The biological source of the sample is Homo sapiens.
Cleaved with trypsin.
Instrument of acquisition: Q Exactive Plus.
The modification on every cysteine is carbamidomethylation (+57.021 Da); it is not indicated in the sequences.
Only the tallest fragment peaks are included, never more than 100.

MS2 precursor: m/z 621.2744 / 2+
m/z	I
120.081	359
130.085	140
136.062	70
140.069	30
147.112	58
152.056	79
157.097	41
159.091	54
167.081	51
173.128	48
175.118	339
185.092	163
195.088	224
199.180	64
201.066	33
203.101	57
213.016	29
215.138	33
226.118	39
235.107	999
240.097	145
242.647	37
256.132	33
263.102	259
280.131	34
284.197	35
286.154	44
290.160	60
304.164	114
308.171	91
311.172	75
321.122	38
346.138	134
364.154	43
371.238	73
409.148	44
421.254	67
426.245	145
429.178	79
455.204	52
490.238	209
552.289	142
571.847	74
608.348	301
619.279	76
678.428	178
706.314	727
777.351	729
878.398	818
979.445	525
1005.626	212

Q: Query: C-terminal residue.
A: That is arginine (R).

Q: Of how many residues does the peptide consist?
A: Peptide length = 10 residues.

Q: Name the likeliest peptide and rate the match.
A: DFTTASEWER
Probability: 99%

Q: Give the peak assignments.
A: 235.11 a2; 878.40 y7; 777.35 y6; 706.31 y5; 979.45 y8; 120.08 Imm-F; 175.12 y1; 263.10 b2; 490.24 y3; 185.09 int. TT-H2O; 346.14 b3-H2O; 304.16 y2; 619.28 y4; 203.10 int. TT; 159.09 Imm-W; 286.15 y2-H2O; 364.15 b3

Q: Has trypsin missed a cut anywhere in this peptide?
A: Zero missed sites.

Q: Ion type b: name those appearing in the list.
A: b2 and b3.